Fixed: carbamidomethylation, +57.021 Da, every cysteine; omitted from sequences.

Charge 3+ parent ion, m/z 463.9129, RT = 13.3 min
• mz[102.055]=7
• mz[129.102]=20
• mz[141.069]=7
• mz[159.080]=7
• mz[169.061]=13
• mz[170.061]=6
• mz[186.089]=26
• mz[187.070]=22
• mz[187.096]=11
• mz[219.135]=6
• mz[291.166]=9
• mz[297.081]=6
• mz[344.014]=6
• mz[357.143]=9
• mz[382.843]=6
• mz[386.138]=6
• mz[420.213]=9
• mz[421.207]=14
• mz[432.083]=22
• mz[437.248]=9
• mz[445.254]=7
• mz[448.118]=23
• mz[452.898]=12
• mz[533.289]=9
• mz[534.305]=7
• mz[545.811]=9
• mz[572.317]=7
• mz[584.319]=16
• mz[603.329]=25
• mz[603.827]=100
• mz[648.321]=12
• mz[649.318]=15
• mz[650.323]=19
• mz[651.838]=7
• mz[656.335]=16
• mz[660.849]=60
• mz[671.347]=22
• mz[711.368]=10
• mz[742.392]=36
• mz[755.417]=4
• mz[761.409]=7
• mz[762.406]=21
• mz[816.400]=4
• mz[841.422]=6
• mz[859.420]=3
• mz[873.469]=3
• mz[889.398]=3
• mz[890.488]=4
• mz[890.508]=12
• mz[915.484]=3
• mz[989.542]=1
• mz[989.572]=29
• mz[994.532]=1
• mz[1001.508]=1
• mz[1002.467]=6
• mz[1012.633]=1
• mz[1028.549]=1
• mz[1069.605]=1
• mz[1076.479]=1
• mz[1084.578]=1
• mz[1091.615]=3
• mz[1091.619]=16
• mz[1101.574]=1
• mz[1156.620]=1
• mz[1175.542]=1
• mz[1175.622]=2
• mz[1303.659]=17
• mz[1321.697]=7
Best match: ANDTVKIDLESGK, probability 0.90
Chemical formula: C58H100N16O23 | Theoretical neutral mass: 1388.7147 Da | Matched intensity: 15% | Backbone bonds with an ion: 7 of 12 | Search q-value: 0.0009 | Neutral mass: 1388.717 Da
Matched peaks: [(186.089, "b2"), (129.102, "y1-H2O"), (169.061, "b2-NH3"), (648.321, "y6"), (291.166, "y3"), (420.213, "y4"), (533.289, "y5"), (445.254, "y8++"), (102.055, "imm E"), (761.409, "y7")]

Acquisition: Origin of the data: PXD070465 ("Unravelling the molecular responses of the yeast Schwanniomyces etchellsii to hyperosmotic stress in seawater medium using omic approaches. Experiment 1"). Sample conditions: organism: Schwanniomyces etchellsii; strain: CECT 11406; material: yeast cells. Cleaved with trypsin. Data acquired on TripleTOF 6600+.